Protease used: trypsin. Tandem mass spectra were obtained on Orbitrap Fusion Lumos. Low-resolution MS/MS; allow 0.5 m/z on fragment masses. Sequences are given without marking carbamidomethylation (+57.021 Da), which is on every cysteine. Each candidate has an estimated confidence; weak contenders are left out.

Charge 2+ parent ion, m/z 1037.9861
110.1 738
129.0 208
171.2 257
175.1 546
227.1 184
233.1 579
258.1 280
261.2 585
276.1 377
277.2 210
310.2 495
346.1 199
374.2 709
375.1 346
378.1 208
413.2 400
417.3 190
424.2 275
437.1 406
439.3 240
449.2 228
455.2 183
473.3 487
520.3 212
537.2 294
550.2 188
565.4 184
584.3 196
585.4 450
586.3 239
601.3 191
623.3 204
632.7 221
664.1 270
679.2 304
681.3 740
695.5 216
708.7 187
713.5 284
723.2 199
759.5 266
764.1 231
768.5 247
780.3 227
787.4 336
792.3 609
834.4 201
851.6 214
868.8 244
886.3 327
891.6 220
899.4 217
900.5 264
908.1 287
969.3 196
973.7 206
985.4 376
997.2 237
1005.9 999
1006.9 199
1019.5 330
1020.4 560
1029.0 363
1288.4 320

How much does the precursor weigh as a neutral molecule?
The value is 2073.958 Da, the product of (m/z − 1.00728) and 2.

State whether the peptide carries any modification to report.
Yes, this peptide has oxidation on M1.

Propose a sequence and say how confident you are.
M(+15.99)IIYLHGFDSNSPGNHEK
Confidence: 99%

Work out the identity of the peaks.
m/z 681.3: y6
m/z 110.1: immonium H
m/z 374.2: b3
m/z 261.2: b2
m/z 233.1: a2
m/z 413.2: y3
m/z 276.1: y2
m/z 1029.0: parent-H2O(2+)
m/z 787.4: b6
m/z 1288.4: y12
m/z 537.2: b4
m/z 908.1: y16(2+)
m/z 713.5: y13(2+)
m/z 258.1: y2-H2O
m/z 759.5: a6
m/z 900.5: b16(2+)
m/z 768.5: y7
m/z 851.6: y15(2+)
m/z 129.0: y1-H2O
m/z 346.1: a3
m/z 969.3: y9
m/z 584.3: y5